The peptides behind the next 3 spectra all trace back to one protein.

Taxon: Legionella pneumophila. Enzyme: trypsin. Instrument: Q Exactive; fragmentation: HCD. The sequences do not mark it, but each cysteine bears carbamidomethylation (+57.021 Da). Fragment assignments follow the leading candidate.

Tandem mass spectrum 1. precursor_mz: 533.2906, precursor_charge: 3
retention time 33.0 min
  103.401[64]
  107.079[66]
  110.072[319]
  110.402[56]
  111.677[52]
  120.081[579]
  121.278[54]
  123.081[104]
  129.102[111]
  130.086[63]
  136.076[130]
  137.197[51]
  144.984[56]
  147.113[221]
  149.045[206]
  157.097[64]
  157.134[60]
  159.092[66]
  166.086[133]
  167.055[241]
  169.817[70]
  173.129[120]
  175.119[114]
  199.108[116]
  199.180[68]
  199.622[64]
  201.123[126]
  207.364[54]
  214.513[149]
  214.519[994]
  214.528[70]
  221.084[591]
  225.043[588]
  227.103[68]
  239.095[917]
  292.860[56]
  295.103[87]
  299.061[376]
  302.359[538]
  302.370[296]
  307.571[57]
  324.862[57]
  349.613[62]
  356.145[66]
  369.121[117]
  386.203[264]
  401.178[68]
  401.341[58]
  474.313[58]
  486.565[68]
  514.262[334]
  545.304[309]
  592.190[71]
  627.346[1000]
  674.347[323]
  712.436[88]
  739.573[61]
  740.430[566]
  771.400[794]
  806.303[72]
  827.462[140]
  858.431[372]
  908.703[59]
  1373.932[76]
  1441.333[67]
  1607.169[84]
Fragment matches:
| m/z | ion |
|---|---|
| 175.119 | y(1) |
| 356.145 | internal PEE |
| 386.203 | y(6) 2+ |
| 401.178 | b(3) |
| 514.262 | b(4) |
| 545.304 | y(4) |
| 627.346 | b(5) |
| 674.347 | y(5) |
| 712.436 | a(6) |
| 740.430 | b(6) |
| 771.400 | y(6) |
| 827.462 | b(7) |
| 858.431 | y(7) |
Call: REDLLLSPEELQR, high, 99%

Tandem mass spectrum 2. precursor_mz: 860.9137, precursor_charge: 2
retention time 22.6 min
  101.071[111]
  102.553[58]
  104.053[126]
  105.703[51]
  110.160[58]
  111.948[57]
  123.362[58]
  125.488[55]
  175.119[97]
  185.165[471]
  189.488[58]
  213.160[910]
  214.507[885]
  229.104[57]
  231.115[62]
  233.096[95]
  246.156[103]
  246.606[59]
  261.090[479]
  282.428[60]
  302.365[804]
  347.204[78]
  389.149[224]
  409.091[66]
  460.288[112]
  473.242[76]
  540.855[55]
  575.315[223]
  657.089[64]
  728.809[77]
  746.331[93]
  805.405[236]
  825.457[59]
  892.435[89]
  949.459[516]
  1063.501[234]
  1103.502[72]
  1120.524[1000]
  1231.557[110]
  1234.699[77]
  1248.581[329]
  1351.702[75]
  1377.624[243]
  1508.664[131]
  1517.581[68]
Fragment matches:
| m/z | ion |
|---|---|
| 101.071 | immonium Q |
| 104.053 | immonium M |
| 175.119 | y(1) |
| 185.165 | a(2) |
| 213.160 | b(2) |
| 231.115 | internal VM |
| 233.096 | internal ME-CO |
| 246.156 | y(2) |
| 261.090 | internal ME |
| 347.204 | y(3) |
| 389.149 | internal MEQ |
| 460.288 | y(4) |
| 473.242 | b(4) |
| 575.315 | y(5) |
| 805.405 | y(7) |
| 892.435 | y(8) |
| 949.459 | y(9) |
| 1063.501 | y(10) |
| 1103.502 | y(11)-NH3 |
| 1120.524 | y(11) |
| 1231.557 | y(12)-NH3 |
| 1248.581 | y(12) |
| 1377.624 | y(13) |
| 1508.664 | y(14) |
Call: LVMEQGNGSTEDLTAR, high, 99%

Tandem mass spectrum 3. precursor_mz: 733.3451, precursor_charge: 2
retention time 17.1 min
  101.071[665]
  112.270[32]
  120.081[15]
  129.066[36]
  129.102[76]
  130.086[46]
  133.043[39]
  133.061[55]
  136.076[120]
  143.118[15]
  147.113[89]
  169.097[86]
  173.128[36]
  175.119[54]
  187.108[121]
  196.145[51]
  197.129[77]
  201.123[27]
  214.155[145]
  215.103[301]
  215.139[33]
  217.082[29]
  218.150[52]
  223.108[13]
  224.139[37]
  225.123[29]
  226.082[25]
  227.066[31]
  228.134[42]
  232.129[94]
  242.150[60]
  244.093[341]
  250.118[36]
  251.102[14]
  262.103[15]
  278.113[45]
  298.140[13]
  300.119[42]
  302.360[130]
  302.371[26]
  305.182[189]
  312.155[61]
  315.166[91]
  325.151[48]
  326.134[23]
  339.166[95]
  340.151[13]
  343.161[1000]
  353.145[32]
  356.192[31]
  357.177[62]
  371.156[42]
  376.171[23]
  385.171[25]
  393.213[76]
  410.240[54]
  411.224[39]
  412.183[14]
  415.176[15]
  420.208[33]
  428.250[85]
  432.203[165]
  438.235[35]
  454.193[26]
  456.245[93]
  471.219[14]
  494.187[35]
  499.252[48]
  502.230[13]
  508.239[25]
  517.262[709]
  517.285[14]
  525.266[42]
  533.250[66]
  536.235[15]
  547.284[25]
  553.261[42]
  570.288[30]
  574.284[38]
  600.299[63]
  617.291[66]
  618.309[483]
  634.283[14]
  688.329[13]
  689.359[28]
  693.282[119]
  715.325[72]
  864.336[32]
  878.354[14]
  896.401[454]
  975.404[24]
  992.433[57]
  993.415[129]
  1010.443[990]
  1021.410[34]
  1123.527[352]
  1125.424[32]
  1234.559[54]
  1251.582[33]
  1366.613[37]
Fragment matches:
| m/z | ion |
|---|---|
| 101.071 | immonium Q |
| 129.102 | y(1)-H2O |
| 130.086 | y(1)-NH3 |
| 136.076 | immonium Y |
| 147.113 | y(1) |
| 187.108 | a(2) |
| 201.123 | y(2)-NH3 |
| 214.155 | internal QI-CO |
| 215.103 | b(2) |
| 217.082 | internal DT |
| 218.150 | y(2) |
| 228.134 | internal IN |
| 242.150 | internal QI |
| 244.093 | internal DQ |
| 250.118 | internal NY-CO |
| 278.113 | internal NY |
| 300.119 | internal PDS |
| 305.182 | y(3) |
| 315.166 | a(3) |
| 325.151 | b(3)-H2O |
| 326.134 | b(3)-NH3 |
| 343.161 | b(3) |
| 356.192 | internal QIN |
| 357.177 | internal DQI |
| 371.156 | internal PDSA |
| 420.208 | y(4) |
| 428.250 | a(4) |
| 438.235 | b(4)-H2O |
| 456.245 | b(4) |
| 471.219 | internal DQIN |
| 494.187 | internal NYDT |
| 499.252 | y(5)-H2O |
| 517.262 | y(5) |
| 553.261 | b(5)-NH3 |
| 570.288 | b(5) |
| 600.299 | y(6)-H2O |
| 617.291 | y(11)-H2O 2+ |
| 618.309 | y(6) |
| 715.325 | y(7)-H2O |
| 896.401 | y(8) |
| 992.433 | y(9)-H2O |
| 993.415 | y(9)-NH3 |
| 1010.443 | y(9) |
| 1123.527 | y(10) |
| 1234.559 | y(11)-NH3 |
| 1251.582 | y(11) |
| 1366.613 | y(12) |
Call: VDQINYDTPDSAK, high, 99%

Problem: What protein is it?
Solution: Transcription termination factor Rho (rho, A0A0C9P9X4).

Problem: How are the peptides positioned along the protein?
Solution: VDQINYDTPDSAK (116-128), LVMEQGNGSTEDLTAR (145-160), REDLLLSPEELQR (367-379).

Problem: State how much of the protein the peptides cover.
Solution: Together they cover 42 out of 420 residues (10%).